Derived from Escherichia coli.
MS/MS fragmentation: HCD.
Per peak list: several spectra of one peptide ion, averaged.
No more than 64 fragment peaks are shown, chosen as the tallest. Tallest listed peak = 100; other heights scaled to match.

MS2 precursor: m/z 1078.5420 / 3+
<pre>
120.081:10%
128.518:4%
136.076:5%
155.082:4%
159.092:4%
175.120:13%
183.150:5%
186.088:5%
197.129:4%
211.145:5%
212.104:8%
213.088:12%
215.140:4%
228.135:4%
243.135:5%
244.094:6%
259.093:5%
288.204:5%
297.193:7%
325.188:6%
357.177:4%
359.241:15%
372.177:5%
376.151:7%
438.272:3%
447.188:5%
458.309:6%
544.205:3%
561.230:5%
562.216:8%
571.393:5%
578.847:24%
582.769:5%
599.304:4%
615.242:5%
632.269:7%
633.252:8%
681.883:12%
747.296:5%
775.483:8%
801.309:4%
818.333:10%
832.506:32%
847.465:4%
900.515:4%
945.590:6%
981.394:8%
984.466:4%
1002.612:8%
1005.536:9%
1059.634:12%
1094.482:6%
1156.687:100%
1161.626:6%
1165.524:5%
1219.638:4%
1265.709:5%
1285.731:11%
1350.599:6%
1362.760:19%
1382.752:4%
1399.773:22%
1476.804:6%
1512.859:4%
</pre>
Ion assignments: 175.120 [y_1], 288.204 [y_2], 359.241 [y_3], 458.309 [y_4], 571.393 [y_5], 775.483 [y_7], 832.506 [y_8], 945.590 [y_9], 1002.612 [y_10], 1059.634 [y_11], 1156.687 [y_12], 578.847 [y_12²⁺], 1285.731 [y_13], 1399.773 [y_14], 1512.859 [y_15], 562.216 [b_4], 633.252 [b_5], 747.296 [b_6], 818.333 [b_7], 981.394 [b_8], 1094.482 [b_9], 1165.524 [b_10], 1350.599 [b_12], 1382.752 [y_14-NH3], 544.205 [b_4-H2O], 615.242 [b_5-H2O], 801.309 [b_7-NH3], 155.082 [int. PG], 186.088 [int. AN], 212.104 [int. PGG], 213.088 [int. PD], 215.140 [int. LE-CO], 228.135 [int. IN], 243.135 [int. LE], 244.094 [int. NE], 259.093 [int. EE], 325.188 [int. PGGL], 357.177 [int. EIN], 372.177 [int. LEE], 376.151 [int. PDY], 447.188 [int. PDYA], 561.230 [int. PDYAN], 632.269 [int. PDYANA], 120.081 [F immonium], 136.076 [Y immonium]
First choice: [Propionamide]-DPDYANAYLANALEEINEPGGLGGFLVALR
Match confidence: high, 99%
Formula: C145H221N37O47 | Theoretical neutral mass: 3232.6041 Da | Backbone bonds with an ion: 22 of 29